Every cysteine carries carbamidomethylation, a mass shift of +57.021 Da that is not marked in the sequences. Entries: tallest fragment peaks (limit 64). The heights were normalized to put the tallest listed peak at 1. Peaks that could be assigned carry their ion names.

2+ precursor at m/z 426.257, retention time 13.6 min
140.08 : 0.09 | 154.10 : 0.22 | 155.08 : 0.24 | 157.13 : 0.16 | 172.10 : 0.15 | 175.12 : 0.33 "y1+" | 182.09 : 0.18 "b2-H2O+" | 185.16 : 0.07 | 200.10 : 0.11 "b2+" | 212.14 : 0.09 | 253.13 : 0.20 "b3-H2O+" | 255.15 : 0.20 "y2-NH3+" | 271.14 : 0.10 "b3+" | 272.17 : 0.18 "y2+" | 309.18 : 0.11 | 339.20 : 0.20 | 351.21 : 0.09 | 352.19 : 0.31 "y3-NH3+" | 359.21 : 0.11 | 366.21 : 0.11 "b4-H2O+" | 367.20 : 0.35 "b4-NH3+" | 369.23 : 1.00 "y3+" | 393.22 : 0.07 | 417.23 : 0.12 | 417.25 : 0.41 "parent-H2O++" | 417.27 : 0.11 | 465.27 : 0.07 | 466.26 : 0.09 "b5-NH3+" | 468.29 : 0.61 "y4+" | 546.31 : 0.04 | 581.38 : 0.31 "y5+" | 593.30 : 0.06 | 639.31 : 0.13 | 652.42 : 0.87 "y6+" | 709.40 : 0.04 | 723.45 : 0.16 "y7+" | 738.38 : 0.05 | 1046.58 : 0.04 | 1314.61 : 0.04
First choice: QAAIVPPR - very high
Mods: none | Elemental formula: C38H66N12O10 | Cleavages seen: 7 of 7 | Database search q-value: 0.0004 | Precursor neutral mass: 850.499 Da | Order not shown by the fragments: none

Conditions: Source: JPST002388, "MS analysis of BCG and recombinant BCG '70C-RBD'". Experimental condition: organism: Mycobacterium bovis BCG; medium: Sauton medium; extract: SDS-PAGE gel band, in-gel trypsin digest. The digestion used trypsin. Acquisition was done on TripleTOF 5600.